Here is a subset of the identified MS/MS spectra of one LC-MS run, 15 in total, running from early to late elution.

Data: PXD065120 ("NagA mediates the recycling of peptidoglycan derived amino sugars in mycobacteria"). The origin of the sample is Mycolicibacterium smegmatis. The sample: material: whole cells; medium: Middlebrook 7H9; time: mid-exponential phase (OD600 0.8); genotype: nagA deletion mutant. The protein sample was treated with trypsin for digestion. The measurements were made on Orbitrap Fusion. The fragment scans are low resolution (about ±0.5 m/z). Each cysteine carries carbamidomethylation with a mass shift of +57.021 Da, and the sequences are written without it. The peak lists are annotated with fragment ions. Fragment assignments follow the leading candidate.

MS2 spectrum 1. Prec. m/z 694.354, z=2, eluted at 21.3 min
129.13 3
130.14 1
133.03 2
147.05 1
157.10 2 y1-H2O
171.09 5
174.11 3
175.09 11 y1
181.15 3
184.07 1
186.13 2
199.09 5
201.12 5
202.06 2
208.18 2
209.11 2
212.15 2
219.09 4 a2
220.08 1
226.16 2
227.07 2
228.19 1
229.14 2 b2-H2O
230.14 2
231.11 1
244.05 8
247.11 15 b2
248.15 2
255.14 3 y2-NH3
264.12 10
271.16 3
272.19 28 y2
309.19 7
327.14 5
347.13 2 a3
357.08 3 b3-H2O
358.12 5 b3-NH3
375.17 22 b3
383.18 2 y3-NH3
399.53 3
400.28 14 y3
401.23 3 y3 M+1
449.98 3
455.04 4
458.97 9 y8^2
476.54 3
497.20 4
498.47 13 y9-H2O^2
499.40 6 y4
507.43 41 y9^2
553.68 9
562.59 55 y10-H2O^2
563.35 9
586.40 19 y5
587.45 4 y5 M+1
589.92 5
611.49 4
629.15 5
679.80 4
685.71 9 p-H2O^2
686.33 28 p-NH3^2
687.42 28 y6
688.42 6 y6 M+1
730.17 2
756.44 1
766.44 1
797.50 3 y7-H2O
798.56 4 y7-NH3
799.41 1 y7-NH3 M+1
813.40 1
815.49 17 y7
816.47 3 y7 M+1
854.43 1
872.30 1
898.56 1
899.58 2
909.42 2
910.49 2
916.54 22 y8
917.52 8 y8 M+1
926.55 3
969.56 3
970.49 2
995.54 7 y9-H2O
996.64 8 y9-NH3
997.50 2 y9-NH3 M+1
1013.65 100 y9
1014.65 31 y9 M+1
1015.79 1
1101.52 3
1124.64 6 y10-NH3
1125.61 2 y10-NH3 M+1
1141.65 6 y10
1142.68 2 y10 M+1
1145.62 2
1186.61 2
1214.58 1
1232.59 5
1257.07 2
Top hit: MDQPTQTSVKPR
Confidence in the match: firm
Modifications: none
Theoretical neutral mass: 1386.6925 Da
Backbone bonds with an ion: 10 of 11
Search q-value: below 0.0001

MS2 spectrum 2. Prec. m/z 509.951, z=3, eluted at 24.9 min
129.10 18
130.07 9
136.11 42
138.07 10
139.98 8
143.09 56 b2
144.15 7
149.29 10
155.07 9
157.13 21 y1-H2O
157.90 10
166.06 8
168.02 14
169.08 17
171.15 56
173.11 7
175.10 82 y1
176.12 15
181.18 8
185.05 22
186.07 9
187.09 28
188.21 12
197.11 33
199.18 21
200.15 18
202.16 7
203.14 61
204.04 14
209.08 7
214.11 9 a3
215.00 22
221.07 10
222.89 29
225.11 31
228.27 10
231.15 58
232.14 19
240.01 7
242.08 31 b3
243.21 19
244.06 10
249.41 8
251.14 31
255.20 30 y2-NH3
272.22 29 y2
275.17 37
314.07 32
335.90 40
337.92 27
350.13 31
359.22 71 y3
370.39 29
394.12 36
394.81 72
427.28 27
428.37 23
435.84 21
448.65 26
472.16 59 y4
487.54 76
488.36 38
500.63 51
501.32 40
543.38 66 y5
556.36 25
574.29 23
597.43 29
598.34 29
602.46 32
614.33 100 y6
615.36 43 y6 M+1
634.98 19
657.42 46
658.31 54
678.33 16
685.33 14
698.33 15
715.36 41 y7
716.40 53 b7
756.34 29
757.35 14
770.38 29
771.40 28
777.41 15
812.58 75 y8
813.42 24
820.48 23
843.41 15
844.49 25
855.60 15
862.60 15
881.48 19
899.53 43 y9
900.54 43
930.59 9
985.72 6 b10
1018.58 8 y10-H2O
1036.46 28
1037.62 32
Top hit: AAVLHHSPTAAISPR
Confidence in the match: firm
Modifications: none
Theoretical neutral mass: 1526.8318 Da
Backbone bonds with an ion: 11 of 14
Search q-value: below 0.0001

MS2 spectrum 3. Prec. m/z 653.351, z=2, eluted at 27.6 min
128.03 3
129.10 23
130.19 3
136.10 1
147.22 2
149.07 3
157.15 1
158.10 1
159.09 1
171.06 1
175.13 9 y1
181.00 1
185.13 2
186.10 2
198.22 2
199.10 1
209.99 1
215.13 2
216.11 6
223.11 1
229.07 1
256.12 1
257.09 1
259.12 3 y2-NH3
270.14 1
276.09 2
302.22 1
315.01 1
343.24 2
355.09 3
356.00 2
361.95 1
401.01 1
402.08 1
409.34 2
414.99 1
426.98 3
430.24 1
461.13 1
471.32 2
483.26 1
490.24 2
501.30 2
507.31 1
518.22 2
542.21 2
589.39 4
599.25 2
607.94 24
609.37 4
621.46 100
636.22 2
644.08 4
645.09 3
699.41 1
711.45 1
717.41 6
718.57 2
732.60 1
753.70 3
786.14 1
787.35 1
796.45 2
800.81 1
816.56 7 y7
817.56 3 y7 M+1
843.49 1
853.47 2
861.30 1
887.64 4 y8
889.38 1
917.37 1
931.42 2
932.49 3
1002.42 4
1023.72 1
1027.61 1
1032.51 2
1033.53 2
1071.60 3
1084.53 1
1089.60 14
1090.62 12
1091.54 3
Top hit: M[+15.9949]RDAVQTVITR
Confidence in the match: good
Modifications: oxidation on M1
Theoretical neutral mass: 1304.6871 Da
Backbone bonds with an ion: 3 of 10
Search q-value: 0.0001

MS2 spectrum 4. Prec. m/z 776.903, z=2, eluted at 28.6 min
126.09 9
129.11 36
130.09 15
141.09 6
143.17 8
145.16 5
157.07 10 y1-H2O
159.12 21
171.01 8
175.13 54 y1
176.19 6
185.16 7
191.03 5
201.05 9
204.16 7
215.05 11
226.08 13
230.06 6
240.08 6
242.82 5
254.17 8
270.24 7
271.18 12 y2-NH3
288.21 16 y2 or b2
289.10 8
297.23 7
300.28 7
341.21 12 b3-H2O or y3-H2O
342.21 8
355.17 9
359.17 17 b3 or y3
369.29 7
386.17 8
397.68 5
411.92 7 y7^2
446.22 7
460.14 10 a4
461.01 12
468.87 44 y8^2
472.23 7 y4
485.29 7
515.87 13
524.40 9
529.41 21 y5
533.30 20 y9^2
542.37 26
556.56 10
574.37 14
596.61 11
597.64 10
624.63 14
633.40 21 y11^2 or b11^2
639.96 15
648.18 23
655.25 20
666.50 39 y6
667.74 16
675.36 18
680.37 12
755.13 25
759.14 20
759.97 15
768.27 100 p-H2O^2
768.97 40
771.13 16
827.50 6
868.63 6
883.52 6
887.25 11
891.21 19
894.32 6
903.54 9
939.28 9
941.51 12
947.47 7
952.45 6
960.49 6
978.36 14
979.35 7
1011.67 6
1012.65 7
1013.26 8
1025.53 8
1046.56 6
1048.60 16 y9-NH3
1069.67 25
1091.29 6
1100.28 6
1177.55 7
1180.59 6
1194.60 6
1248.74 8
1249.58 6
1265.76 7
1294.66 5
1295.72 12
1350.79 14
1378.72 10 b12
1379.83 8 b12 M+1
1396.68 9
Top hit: WTAEENRHGIALR
Confidence in the match: firm
Modifications: none
Theoretical neutral mass: 1551.7906 Da
Backbone bonds with an ion: 7 of 12
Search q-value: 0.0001

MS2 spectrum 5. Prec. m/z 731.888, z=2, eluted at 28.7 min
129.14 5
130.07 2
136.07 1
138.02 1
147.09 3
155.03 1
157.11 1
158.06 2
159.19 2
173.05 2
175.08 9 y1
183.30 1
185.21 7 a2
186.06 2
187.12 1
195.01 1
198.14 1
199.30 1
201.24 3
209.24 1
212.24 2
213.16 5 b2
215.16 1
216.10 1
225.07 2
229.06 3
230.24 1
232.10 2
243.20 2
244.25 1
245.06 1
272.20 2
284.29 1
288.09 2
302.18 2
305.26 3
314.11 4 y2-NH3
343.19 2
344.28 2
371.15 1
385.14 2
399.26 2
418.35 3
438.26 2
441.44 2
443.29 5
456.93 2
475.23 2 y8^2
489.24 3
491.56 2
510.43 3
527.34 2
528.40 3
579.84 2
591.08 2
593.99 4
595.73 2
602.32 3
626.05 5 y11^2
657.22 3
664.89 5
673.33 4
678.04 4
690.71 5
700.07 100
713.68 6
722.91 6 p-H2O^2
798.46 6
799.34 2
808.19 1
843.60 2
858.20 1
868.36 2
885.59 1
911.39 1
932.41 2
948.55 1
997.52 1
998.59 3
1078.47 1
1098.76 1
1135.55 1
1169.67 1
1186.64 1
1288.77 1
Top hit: VLATEGTAEM[+15.9949]LRR
Confidence in the match: good
Modifications: oxidation on M10
Theoretical neutral mass: 1461.7610 Da
Backbone bonds with an ion: 3 of 12
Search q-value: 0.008

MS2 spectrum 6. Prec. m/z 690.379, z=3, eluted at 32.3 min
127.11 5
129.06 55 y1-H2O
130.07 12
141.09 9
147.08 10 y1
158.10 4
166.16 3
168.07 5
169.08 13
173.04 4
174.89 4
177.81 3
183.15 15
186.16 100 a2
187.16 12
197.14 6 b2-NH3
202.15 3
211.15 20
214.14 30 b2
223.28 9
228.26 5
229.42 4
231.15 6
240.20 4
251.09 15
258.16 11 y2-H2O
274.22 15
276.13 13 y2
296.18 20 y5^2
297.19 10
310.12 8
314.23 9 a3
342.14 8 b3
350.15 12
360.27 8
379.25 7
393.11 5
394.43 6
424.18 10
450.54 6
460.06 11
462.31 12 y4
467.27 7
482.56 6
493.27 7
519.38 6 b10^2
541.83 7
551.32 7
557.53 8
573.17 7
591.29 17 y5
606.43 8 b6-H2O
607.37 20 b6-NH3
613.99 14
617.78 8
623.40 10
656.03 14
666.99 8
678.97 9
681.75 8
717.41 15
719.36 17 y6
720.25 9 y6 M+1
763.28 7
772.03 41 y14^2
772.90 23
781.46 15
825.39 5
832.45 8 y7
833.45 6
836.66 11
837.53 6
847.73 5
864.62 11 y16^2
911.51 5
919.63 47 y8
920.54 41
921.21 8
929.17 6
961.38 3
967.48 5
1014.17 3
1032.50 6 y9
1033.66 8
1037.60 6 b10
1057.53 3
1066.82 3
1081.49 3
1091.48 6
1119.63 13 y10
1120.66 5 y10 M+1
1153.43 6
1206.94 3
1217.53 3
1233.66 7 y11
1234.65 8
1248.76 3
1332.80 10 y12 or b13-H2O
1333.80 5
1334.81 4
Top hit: NVQGKPIVNSISLKEGEEK
Confidence in the match: firm
Modifications: none
Theoretical neutral mass: 2068.1164 Da
Backbone bonds with an ion: 13 of 18
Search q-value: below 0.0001

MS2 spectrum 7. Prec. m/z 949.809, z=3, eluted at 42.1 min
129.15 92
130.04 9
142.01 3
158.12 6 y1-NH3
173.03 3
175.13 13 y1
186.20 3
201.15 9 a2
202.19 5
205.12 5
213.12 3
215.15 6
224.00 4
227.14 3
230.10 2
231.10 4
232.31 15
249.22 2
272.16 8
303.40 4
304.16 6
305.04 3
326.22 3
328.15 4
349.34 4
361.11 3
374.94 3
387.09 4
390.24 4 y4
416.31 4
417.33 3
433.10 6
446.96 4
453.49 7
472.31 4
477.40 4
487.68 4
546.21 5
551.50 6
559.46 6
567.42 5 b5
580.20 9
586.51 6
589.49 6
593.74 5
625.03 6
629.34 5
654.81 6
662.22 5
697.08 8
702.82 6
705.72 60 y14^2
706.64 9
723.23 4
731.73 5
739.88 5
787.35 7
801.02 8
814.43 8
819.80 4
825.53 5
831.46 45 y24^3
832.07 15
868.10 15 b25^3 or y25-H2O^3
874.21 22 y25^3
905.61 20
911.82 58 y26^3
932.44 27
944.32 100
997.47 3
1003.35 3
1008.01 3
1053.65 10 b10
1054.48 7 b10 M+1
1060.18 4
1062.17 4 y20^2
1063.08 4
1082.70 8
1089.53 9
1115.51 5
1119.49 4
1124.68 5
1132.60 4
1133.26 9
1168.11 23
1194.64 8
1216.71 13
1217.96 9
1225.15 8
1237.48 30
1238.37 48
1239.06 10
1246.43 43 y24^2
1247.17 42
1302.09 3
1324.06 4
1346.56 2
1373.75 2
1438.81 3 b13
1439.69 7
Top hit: DLKPLSAVNDRNDYAGPGTGYRPSGAR
Confidence in the match: firm
Modifications: none
Theoretical neutral mass: 2846.4060 Da
Backbone bonds with an ion: 9 of 26
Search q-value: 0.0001

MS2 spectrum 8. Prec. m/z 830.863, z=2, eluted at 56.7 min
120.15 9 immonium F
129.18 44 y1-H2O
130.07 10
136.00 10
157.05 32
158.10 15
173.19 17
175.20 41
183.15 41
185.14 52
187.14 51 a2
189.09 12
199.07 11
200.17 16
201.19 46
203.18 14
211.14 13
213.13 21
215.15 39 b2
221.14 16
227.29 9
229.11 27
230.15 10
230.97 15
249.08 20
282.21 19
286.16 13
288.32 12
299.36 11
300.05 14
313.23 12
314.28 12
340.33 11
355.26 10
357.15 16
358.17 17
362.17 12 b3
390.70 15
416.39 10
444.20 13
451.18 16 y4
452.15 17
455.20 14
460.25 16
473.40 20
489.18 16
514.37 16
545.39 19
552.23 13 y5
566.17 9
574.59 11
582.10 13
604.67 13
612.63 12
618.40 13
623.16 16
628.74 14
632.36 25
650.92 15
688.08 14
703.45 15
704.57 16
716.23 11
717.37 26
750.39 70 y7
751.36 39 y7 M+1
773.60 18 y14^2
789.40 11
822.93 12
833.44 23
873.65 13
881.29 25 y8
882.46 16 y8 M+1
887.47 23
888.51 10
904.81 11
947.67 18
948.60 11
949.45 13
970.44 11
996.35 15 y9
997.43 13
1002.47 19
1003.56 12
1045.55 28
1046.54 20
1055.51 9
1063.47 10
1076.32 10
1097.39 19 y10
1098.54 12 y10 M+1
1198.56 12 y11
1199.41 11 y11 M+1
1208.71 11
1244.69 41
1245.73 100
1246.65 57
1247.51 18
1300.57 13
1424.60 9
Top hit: DVFTTTDMPTTCGSK
Confidence in the match: good
Modifications: only the fixed ones
Theoretical neutral mass: 1659.7120 Da
Backbone bonds with an ion: 10 of 14
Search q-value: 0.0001

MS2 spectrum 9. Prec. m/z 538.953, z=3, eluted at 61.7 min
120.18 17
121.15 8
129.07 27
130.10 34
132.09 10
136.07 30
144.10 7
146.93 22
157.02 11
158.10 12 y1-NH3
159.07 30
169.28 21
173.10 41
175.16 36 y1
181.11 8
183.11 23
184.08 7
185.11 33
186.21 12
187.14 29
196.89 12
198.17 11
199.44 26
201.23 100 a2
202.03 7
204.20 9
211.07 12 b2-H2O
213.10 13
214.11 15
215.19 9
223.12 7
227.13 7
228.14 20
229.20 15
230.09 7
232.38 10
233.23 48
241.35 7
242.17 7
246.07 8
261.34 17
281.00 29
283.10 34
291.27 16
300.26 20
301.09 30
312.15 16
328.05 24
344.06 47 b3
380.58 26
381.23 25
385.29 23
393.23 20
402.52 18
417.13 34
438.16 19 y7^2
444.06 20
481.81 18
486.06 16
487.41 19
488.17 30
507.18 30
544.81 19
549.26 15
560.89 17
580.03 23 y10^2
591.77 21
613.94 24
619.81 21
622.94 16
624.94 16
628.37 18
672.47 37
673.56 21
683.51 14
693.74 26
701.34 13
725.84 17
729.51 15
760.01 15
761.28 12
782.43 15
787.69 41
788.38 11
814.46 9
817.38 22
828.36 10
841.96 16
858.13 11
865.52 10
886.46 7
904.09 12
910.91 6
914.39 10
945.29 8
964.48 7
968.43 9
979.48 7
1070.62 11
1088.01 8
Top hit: DLDIALVDAQETRR
Confidence in the match: firm
Modifications: none
Theoretical neutral mass: 1613.8373 Da
Backbone bonds with an ion: 4 of 13
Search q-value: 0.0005

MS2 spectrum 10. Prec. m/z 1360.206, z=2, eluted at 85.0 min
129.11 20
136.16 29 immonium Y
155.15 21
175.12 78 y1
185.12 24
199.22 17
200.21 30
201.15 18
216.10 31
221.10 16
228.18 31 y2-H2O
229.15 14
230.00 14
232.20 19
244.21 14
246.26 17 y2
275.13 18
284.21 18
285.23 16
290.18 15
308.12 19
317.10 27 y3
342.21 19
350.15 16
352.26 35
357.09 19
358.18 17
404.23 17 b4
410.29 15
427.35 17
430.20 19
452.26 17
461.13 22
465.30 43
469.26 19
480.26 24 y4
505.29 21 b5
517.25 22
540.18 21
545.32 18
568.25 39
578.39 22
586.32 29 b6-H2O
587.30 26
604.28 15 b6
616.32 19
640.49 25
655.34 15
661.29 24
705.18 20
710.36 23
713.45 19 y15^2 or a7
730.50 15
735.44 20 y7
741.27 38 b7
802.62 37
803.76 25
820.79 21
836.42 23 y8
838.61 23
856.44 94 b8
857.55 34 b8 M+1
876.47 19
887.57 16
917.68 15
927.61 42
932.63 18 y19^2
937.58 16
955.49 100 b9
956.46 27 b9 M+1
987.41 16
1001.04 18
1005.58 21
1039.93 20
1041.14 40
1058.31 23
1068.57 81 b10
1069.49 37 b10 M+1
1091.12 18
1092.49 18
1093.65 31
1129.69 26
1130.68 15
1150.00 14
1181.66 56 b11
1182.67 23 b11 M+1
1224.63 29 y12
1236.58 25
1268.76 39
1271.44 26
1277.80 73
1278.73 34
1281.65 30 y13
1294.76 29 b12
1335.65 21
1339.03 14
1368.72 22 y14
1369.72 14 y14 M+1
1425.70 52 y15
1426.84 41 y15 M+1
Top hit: STSQTVHDVIIIGSGPAGYTAAIYAAR
Confidence in the match: firm
Modifications: none
Theoretical neutral mass: 2718.3977 Da
Backbone bonds with an ion: 18 of 26
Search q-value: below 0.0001

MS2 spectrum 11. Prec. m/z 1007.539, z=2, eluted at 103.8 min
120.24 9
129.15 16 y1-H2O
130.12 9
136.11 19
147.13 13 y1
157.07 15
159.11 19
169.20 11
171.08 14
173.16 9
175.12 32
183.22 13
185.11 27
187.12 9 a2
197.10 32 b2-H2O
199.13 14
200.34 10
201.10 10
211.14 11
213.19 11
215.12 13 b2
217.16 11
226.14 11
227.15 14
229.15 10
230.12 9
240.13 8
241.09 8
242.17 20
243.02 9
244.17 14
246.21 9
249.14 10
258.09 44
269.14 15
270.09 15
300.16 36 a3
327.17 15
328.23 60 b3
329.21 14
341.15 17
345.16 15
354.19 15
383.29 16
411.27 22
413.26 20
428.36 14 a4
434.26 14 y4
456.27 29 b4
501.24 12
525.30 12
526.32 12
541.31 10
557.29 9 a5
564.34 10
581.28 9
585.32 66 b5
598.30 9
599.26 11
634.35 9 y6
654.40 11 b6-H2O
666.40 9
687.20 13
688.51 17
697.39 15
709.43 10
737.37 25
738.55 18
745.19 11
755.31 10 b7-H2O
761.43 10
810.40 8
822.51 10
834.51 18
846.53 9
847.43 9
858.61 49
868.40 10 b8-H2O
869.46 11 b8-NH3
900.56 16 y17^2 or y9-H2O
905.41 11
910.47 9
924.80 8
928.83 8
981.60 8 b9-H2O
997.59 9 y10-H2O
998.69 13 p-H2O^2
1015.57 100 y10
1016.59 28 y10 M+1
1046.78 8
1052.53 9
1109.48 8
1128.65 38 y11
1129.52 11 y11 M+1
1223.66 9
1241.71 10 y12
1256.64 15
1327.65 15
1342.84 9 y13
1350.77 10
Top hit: [+42.0106]-TAIQESTLLPNGLTVDTAK
Confidence in the match: firm
Modifications: acetylation on the N-terminus
Theoretical neutral mass: 2013.0630 Da
Backbone bonds with an ion: 11 of 18
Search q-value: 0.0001

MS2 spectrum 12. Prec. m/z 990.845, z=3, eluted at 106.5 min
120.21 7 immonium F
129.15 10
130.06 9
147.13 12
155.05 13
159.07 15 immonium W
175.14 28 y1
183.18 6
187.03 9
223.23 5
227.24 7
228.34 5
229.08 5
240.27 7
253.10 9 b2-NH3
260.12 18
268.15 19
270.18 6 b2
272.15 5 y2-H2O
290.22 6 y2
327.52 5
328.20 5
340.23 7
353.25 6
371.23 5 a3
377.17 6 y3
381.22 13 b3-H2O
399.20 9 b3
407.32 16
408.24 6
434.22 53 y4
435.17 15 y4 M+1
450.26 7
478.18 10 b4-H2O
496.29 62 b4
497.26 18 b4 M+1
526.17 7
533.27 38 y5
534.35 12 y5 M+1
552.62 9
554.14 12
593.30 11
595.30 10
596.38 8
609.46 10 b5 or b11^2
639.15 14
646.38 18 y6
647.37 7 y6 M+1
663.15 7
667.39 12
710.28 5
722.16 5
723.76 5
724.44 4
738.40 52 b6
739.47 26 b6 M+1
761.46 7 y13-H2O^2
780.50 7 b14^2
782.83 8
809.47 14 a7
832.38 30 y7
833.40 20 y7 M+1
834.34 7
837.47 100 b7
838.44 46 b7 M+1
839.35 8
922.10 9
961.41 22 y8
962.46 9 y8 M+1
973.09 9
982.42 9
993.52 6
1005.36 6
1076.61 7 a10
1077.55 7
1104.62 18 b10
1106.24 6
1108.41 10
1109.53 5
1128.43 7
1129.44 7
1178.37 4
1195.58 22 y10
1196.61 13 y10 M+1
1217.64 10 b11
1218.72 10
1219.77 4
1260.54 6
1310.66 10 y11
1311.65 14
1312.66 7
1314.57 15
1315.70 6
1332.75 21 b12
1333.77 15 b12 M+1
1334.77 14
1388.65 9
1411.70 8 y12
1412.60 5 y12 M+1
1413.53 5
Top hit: LREPLEVPGLLDVQTDSFEWLVGSDR
Confidence in the match: firm
Modifications: none
Theoretical neutral mass: 2969.5135 Da
Backbone bonds with an ion: 19 of 25
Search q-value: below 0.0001

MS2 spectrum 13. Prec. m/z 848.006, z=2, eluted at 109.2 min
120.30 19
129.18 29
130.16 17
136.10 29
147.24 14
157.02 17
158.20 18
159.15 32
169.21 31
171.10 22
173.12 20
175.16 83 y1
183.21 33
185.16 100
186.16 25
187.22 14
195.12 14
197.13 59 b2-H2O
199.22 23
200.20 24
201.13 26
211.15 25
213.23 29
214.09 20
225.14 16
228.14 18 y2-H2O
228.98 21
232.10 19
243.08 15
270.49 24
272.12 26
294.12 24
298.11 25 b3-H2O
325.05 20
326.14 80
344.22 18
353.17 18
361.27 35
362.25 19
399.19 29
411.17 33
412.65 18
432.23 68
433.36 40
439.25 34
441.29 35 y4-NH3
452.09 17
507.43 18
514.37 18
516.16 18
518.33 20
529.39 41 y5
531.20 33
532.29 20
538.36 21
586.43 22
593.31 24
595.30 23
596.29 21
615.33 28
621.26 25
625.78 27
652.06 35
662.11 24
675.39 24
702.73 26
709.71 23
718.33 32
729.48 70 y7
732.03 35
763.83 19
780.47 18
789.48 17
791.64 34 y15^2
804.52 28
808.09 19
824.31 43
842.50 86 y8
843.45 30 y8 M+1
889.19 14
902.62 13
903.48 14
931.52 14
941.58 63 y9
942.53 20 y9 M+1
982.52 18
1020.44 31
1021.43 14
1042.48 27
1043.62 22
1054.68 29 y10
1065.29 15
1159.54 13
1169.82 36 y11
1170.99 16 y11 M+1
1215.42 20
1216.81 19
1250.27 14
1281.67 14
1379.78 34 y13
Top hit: ITTPLDLVLAEAVLAR
Confidence in the match: firm
Modifications: none
Theoretical neutral mass: 1693.9978 Da
Backbone bonds with an ion: 9 of 15
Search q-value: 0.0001

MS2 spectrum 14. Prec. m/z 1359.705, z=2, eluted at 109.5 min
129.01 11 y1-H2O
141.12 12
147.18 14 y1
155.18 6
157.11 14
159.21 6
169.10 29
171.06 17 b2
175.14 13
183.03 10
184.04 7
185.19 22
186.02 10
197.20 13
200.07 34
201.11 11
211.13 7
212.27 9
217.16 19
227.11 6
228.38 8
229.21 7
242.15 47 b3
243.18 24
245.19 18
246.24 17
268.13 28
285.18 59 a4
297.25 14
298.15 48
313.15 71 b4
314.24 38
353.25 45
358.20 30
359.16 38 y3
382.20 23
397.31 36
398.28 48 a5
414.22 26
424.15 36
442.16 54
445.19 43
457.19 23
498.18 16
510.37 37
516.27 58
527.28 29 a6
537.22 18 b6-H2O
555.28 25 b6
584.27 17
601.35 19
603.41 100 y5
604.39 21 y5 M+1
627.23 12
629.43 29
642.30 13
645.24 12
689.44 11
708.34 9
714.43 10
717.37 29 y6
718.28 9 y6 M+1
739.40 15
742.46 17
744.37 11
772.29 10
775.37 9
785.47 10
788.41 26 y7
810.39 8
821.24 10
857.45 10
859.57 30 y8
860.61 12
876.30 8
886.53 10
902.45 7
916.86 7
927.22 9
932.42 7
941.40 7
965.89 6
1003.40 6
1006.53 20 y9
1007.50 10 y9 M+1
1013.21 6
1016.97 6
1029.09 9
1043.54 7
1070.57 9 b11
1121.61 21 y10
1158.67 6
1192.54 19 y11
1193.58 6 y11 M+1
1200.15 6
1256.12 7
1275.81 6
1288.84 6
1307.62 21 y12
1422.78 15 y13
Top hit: LGAALEPAEFALLDDADFAANPFLVK
Confidence in the match: good
Modifications: none
Theoretical neutral mass: 2717.3952 Da
Backbone bonds with an ion: 16 of 25
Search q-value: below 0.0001

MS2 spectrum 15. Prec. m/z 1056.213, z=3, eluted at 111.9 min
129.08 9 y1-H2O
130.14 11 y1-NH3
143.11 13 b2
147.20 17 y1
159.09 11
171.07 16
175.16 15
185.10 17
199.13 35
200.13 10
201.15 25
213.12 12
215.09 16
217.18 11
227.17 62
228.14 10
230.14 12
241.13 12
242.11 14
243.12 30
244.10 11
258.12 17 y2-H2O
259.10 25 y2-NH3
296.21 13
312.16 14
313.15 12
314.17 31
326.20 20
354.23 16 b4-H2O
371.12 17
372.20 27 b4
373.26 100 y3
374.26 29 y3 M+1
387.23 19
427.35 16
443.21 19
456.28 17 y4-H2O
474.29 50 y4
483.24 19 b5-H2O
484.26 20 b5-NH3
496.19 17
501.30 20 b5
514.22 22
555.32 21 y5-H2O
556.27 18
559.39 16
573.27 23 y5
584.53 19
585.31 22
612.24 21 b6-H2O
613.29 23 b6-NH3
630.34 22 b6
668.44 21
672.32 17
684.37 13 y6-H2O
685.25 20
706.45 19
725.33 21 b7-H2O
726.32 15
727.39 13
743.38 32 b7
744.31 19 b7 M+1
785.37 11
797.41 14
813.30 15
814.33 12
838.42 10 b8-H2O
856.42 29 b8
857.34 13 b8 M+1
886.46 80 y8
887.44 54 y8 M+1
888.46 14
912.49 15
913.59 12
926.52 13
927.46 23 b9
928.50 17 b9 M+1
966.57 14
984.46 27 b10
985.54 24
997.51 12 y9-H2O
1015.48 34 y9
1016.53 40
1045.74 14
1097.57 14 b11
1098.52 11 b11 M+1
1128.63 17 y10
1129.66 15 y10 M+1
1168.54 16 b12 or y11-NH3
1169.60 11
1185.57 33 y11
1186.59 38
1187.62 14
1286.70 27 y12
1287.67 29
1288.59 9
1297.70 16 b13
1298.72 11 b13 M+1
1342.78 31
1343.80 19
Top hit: AATQEEIIAGLAEIIEEVTGIEPSEVTPEK
Confidence in the match: firm
Modifications: none
Theoretical neutral mass: 3165.6180 Da
Backbone bonds with an ion: 19 of 29
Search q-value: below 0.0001